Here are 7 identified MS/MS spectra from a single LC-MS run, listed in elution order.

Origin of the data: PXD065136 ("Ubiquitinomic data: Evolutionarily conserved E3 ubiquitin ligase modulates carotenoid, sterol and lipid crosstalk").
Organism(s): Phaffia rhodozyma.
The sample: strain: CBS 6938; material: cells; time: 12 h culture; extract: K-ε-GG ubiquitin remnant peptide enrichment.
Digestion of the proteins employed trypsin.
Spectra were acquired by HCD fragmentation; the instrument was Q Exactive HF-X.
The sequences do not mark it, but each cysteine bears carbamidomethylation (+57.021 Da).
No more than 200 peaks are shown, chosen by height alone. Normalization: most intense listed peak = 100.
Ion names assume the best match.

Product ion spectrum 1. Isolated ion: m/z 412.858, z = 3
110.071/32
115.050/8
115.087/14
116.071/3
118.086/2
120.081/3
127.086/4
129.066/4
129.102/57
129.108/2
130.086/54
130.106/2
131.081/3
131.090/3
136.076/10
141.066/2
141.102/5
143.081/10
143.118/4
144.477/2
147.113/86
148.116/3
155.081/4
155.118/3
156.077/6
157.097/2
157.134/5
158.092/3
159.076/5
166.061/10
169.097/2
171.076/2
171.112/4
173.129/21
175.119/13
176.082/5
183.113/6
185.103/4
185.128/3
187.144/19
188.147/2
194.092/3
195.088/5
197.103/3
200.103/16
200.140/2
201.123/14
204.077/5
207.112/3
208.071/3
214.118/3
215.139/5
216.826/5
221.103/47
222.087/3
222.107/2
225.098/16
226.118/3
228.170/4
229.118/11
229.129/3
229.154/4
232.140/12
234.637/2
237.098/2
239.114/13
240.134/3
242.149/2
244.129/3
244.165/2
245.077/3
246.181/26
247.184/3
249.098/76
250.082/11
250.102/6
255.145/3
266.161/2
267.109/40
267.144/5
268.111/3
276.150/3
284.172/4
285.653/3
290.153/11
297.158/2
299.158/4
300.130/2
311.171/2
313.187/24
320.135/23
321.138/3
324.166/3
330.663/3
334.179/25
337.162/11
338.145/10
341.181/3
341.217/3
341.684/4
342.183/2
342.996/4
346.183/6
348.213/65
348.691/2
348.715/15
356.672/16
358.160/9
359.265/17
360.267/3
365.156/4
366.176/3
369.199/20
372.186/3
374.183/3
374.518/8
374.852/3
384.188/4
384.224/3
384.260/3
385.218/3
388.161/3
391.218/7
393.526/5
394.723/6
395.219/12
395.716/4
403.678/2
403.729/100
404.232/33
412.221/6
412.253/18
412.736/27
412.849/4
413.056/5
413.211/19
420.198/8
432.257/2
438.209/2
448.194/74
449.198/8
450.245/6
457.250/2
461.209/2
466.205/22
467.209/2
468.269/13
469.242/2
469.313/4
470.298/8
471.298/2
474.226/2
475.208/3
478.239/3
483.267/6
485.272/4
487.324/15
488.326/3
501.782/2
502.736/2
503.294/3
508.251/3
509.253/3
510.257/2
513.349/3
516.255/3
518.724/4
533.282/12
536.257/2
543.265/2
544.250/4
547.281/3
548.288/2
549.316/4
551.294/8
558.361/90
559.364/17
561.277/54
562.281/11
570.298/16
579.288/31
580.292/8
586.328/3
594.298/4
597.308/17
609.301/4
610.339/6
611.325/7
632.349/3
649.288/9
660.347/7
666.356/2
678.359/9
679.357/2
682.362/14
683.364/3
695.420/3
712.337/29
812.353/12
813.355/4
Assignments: 175.12 [y1 +R], 232.14 [y2 +G], 346.18 [y3 +N], 461.21 [y4 +D], 649.29 [y6 +ST], 812.35 [y7 +Y], 475.21 [y8^2 +H], 518.72 [y9^2 +S], 201.12 [b2 +TV], 158.09 [y1-NH3], 544.25 [y5-H2O], 466.21 [y8-H2O^2], 183.11 [b2-H2O], 173.13 [a2], 110.07 [H immonium], 136.08 [Y immonium], 813.36 [y7 isotope]
Candidate: TVSHYSTDNGR - 0.90
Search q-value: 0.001; Protein's organism: Phaffia rhodozyma
Probably mixed in: EHAQLVK [z=2] - 147.11 [y1], 246.18 [y2], 267.11 [b2], 338.15 [b3], 359.27 [y3], 487.32 [y4], 558.36 [y5], 579.29 [b5], 678.36 [b6], 695.42 [y6]

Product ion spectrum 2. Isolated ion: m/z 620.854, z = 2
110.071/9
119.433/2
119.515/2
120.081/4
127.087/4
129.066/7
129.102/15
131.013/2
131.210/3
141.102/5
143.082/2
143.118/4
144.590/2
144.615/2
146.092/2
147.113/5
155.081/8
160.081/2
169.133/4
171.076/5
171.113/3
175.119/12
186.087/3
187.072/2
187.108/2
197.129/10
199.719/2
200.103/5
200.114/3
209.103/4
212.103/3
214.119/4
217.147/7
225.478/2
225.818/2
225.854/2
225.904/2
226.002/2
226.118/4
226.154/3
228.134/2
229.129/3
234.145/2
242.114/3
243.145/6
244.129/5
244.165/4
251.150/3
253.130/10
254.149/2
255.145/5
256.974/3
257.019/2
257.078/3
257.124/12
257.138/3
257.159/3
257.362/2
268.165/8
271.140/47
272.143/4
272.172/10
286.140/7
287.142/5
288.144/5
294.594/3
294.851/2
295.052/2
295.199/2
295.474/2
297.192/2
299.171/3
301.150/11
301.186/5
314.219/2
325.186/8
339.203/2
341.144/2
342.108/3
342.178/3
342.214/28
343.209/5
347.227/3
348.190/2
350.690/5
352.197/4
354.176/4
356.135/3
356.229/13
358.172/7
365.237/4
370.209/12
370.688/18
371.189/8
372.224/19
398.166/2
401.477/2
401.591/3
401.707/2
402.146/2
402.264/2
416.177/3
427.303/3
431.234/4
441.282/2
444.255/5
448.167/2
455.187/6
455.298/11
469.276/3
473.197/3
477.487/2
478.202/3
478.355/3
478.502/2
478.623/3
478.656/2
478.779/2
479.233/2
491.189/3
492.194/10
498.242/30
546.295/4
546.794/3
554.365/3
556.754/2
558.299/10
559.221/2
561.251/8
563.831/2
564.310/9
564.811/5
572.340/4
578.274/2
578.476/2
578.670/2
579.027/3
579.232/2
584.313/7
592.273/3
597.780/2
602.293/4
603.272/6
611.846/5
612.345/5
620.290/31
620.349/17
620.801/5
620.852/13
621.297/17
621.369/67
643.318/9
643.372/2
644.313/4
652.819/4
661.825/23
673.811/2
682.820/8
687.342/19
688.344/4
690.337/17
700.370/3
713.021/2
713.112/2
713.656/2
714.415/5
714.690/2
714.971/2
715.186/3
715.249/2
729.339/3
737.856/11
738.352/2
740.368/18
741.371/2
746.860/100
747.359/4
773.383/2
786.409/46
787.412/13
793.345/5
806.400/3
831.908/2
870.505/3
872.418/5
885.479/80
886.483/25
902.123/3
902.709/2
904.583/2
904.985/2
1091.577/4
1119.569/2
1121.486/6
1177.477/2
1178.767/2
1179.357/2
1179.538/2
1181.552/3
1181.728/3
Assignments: 175.12 [y1 +R], 272.17 [y2 +P], 343.21 [y3 +A], 444.26 [y4 +T], 558.30 [y5 +N], 687.34 [y6 +E], 786.41 [y7 +V], 885.48 [y8 +V], 564.31 [y9^2 +K[GG]], 356.23 [b2 +LK[GG]], 455.30 [b3 +V], 554.37 [b4 +V], 255.15 [y2-NH3], 271.14 [y5-NH3^2], 339.20 [b2-NH3], 427.30 [a3], 611.85 [precursor-H2O^2], 620.85 [precursor^2], 416.18 [int ENTA], 441.28 [int K[GG]VV], 564.81 [y9^2 isotope], 612.35 [precursor-H2O^2 isotope], 688.34 [y6 isotope], 787.41 [y7 isotope], 886.48 [y8 isotope]
Candidate: LK[GG]VVENTAPR - 0.99
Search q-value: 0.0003; Protein's organism: Phaffia rhodozyma

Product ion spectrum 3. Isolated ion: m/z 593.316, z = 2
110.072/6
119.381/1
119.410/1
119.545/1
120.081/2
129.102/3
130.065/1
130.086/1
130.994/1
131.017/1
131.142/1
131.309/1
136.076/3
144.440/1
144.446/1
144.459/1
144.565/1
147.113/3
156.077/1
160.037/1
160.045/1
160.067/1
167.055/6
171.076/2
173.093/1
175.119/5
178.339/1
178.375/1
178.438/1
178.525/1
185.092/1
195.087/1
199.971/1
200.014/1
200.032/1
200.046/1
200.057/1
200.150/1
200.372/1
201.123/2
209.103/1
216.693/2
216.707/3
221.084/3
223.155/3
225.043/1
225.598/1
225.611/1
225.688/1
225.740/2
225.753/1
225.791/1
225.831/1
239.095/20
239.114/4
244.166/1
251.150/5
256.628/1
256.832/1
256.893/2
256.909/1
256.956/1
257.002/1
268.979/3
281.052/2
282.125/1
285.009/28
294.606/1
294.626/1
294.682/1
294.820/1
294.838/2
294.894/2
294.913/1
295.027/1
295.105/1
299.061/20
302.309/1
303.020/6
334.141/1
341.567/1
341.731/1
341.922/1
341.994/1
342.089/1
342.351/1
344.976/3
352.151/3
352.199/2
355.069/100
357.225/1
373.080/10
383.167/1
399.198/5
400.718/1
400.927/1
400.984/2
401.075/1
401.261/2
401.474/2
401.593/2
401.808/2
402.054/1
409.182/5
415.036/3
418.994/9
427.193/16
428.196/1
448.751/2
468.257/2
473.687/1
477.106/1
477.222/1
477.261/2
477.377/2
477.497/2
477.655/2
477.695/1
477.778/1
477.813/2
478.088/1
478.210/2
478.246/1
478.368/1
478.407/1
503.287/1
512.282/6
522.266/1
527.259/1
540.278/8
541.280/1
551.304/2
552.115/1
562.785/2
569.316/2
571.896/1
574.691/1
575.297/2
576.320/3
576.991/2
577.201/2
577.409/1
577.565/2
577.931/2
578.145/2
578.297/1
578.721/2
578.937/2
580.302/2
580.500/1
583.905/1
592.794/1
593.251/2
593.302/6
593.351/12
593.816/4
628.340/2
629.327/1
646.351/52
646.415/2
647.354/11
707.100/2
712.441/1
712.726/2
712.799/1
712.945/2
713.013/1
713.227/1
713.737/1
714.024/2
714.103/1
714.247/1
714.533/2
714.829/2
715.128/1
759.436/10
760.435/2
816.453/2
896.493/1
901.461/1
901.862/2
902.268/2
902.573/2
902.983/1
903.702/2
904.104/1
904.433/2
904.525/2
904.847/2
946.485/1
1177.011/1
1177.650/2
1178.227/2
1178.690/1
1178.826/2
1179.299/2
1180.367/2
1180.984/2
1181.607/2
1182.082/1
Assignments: 175.12 [y1 +R], 646.35 [y6], 759.44 [y7 +I], 896.49 [y8 +H], 448.75 [y8^2], 427.19 [b4], 540.28 [b5 +I], 628.34 [y6-H2O], 629.33 [y6-NH3], 171.08 [b2-H2O], 409.18 [b4-H2O], 522.27 [b5-H2O], 399.20 [a4], 512.28 [a5], 352.20 [int THI], 110.07 [H immonium], 428.20 [b4 isotope], 541.28 [b5 isotope], 647.35 [y6 isotope], 760.44 [y7 isotope]
Candidate: TSTHIPTVSSR - 0.90
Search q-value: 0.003; Protein's organism: Phaffia rhodozyma

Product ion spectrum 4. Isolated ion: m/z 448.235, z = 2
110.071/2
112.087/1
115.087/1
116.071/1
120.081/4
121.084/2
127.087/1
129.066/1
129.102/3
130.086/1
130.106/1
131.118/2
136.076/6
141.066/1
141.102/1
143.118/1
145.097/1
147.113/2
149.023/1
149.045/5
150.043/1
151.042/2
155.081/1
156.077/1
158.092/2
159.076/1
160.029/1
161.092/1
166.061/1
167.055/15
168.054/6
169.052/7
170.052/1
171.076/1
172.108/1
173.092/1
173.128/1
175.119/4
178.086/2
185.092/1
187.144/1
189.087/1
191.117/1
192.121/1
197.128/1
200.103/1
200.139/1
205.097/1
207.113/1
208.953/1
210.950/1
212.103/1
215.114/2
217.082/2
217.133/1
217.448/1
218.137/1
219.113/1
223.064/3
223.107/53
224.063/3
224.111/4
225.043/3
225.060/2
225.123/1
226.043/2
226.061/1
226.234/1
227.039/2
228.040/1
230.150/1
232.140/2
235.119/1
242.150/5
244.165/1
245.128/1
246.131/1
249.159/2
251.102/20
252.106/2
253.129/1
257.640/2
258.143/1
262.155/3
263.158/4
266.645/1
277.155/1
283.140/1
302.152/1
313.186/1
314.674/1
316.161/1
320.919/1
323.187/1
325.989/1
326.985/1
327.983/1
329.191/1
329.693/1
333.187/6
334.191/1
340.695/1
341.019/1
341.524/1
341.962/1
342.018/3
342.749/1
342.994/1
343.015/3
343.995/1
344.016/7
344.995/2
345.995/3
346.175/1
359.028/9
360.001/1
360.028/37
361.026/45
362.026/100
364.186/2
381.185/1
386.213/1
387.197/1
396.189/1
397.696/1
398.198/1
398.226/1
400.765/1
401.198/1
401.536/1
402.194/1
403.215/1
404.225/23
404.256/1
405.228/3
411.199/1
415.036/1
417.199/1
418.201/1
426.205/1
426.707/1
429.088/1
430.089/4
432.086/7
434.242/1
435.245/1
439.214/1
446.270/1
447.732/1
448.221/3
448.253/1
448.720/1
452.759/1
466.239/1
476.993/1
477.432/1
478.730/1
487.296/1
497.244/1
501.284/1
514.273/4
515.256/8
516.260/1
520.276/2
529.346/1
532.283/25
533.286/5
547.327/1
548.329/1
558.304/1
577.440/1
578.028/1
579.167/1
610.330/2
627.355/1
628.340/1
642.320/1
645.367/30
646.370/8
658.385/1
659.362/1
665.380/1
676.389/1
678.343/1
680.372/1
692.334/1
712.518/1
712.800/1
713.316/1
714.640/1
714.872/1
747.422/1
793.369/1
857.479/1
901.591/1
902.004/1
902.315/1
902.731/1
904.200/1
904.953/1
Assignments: 175.12 [y1 +R], 232.14 [y2 +G], 333.19 [y3 +T], 404.23 [y4 +A], 532.28 [y5 +Q], 266.65 [y5^2], 645.37 [y6 +L], 323.19 [y6^2], 251.10 [b2 +SY], 364.19 [b3 +L], 158.09 [y1-NH3], 215.11 [y2-NH3], 316.16 [y3-NH3], 386.21 [y4-H2O], 387.20 [y4-NH3], 514.27 [y5-H2O], 515.26 [y5-NH3], 257.64 [y5-H2O^2], 627.36 [y6-H2O], 628.34 [y6-NH3], 314.67 [y6-NH3^2], 346.18 [b3-H2O], 223.11 [a2], 313.19 [int LQA], 112.09 [R-NH3 immonium], 136.08 [Y immonium], 224.11 [a2 isotope], 252.11 [b2 isotope], 258.14 [y5-H2O^2 isotope], 334.19 [y3 isotope], 405.23 [y4 isotope], 516.26 [y5-NH3 isotope], 533.29 [y5 isotope], 646.37 [y6 isotope]
Candidate: SYLQATGR - 0.99
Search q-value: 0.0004; Protein's organism: Phaffia rhodozyma

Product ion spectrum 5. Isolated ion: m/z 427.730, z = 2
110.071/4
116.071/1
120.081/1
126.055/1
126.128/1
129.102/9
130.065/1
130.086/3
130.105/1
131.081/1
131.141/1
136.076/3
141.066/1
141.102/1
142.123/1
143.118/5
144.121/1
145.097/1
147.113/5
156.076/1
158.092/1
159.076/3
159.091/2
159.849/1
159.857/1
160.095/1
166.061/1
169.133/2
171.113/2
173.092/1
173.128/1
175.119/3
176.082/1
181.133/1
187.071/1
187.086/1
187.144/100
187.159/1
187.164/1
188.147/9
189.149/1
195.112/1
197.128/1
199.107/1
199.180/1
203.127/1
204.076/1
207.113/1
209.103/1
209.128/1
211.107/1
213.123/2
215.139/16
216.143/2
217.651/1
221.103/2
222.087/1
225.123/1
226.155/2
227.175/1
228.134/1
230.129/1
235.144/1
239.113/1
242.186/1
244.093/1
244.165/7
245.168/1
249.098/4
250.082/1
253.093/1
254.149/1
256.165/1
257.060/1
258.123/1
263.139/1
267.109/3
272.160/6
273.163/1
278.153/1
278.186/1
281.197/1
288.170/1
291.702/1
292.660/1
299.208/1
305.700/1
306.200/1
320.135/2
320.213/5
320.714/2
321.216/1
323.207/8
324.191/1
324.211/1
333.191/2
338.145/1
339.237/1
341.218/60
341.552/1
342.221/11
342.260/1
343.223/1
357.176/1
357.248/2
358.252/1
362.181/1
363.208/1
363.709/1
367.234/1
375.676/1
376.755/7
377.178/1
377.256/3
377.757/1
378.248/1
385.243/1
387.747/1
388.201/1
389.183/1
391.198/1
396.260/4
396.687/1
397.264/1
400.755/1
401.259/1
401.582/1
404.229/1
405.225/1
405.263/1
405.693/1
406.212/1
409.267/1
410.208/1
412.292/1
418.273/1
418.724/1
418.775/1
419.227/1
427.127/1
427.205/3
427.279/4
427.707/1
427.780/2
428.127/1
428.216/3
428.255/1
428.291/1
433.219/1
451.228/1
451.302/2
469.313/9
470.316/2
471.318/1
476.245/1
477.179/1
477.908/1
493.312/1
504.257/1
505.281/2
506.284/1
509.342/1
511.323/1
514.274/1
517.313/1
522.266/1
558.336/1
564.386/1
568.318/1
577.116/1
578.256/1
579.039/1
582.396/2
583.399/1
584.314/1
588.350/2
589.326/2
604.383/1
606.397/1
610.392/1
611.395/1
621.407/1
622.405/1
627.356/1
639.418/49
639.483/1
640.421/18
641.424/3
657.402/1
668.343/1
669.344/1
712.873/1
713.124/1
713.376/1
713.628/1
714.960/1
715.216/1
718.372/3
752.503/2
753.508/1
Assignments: 147.11 [y1 +K], 333.19 [y2 +W], 404.23 [y3 +A], 517.31 [y4 +L], 588.35 [y5 +A], 363.21 [y6^2 +H], 267.11 [b2 +EH], 338.15 [b3 +A], 451.23 [b4 +L], 522.27 [b5 +A], 129.10 [y1-H2O], 130.09 [y1-NH3], 249.10 [b2-H2O], 320.14 [b3-H2O], 433.22 [b4-H2O], 504.26 [b5-H2O], 239.11 [a2], 418.72 [precursor-H2O^2], 110.07 [H immonium], 159.09 [W immonium], 130.11 [y1-H2O isotope], 160.10 [W immonium isotope], 363.71 [y6^2 isotope], 419.23 [precursor-H2O^2 isotope]
Candidate: EHALAWK - 0.90
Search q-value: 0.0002; Protein's organism: Phaffia rhodozyma
Probably mixed in: TLGIKPPK [z=2] - 215.14 [b2], 244.17 [y2], 272.16 [b3], 341.22 [y3], 385.24 [b4], 469.31 [y4], 582.40 [y5], 610.39 [b6], 639.42 [y6], 752.50 [y7]

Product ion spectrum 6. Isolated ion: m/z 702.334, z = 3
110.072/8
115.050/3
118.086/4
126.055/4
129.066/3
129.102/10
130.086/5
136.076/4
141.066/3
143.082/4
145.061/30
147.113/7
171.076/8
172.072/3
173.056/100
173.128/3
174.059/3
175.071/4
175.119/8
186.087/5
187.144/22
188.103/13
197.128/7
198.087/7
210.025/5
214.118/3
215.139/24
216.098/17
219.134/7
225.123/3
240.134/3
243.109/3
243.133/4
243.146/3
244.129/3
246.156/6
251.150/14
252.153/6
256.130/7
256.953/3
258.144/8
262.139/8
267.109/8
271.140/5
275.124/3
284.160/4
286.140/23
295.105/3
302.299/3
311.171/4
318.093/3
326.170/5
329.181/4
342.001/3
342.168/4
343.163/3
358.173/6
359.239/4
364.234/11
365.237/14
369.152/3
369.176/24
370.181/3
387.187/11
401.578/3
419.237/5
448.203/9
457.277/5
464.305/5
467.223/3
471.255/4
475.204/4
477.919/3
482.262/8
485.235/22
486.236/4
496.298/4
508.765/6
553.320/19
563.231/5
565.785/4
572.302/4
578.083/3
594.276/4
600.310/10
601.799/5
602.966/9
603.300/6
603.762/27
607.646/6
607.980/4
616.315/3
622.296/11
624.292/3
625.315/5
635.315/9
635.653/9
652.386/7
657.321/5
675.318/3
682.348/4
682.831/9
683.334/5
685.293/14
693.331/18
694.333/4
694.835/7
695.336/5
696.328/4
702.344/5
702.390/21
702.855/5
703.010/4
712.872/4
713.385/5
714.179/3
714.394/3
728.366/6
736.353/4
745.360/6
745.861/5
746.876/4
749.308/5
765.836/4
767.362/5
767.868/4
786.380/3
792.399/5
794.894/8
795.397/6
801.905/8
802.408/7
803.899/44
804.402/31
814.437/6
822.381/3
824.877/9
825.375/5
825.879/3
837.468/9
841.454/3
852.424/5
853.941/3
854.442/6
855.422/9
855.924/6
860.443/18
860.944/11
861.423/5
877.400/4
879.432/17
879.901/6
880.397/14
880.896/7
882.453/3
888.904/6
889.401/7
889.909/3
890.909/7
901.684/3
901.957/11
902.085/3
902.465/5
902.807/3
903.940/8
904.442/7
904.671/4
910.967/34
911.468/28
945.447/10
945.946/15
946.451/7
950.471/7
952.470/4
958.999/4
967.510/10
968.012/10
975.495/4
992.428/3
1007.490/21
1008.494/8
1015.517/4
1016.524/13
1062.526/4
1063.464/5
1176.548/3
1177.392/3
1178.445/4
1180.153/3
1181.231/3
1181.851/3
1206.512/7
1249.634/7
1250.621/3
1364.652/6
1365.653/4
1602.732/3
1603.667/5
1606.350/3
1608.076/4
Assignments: 147.11 [y1 +K], 262.14 [y2 +D], 448.20 [y4 +GE], 563.23 [y5 +D], 749.31 [y6 +W], 877.40 [y7 +K], 992.43 [y8 +D], 1063.46 [y9 +A], 1176.55 [y10 +L], 767.36 [y12^2 +DK[GG]], 824.88 [y13^2 +D], 888.90 [y14^2 +Q], 945.45 [y15^2 +L], 216.10 [b2 +NT], 329.18 [b3 +L], 129.10 [y1-H2O], 130.09 [y1-NH3], 244.13 [y2-H2O], 879.90 [y14-H2O^2], 880.40 [y14-NH3^2], 198.09 [b2-H2O], 311.17 [b3-H2O], 188.10 [a2], 696.33 [precursor-H2O^3], 767.87 [y12^2 isotope], 825.38 [y13^2 isotope], 825.88 [y13^2 2nd isotope], 880.90 [y14-NH3^2 isotope], 889.40 [y14^2 isotope], 889.91 [y14^2 2nd isotope], 945.95 [y15^2 isotope], 946.45 [y15^2 2nd isotope]
Candidate: NTLQDDK[GG]LADKWDGEDK - 0.90
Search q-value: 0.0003; Protein's organism: Phaffia rhodozyma

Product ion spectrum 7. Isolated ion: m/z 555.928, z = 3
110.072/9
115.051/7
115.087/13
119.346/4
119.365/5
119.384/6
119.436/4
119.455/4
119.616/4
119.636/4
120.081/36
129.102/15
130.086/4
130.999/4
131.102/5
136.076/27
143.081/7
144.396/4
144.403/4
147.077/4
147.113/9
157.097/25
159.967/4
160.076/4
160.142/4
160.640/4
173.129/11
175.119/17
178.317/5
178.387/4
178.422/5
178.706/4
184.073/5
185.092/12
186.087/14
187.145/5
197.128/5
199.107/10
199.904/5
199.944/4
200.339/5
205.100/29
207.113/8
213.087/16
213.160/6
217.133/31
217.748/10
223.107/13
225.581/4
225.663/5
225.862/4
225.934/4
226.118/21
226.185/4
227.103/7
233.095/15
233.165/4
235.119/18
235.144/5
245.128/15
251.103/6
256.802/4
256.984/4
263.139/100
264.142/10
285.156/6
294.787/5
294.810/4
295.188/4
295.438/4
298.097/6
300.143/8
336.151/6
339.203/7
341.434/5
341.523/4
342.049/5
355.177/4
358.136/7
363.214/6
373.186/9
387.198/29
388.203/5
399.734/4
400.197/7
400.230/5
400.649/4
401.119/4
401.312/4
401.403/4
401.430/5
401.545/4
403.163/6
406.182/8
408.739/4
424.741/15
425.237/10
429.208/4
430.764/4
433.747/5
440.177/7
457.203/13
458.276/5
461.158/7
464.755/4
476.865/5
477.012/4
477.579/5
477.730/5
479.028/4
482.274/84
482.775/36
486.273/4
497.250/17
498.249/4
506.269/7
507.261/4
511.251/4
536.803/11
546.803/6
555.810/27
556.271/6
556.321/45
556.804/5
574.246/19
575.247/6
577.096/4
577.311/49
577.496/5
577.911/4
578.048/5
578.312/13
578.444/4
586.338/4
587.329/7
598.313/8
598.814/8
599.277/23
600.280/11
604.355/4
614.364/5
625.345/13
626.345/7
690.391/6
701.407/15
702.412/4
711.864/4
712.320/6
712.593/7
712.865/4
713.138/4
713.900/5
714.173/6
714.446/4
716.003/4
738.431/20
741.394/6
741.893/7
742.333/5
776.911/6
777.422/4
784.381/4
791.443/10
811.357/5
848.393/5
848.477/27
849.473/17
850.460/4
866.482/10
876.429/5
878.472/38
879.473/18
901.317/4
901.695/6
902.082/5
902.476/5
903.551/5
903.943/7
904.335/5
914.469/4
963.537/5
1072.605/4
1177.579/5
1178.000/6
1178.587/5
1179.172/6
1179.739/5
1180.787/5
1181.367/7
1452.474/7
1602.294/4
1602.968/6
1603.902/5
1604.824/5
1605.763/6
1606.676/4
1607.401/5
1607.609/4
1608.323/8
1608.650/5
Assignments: 175.12 [y1 +R], 387.20 [y3 +PD], 599.28 [y5 +PD], 300.14 [y5^2], 811.36 [y7 +PD], 406.18 [y7^2], 298.10 [b2 +HC], 461.16 [b3 +Y], 574.25 [b4 +I], 336.15 [b5^2 +P], 784.38 [b6 +L], 110.07 [H immonium], 136.08 [Y immonium], 388.20 [y3 isotope], 575.25 [b4 isotope], 600.28 [y5 isotope]
Candidate: HCYIPLAPDPDPDR - 0.90
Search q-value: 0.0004; Protein's organism: Phaffia rhodozyma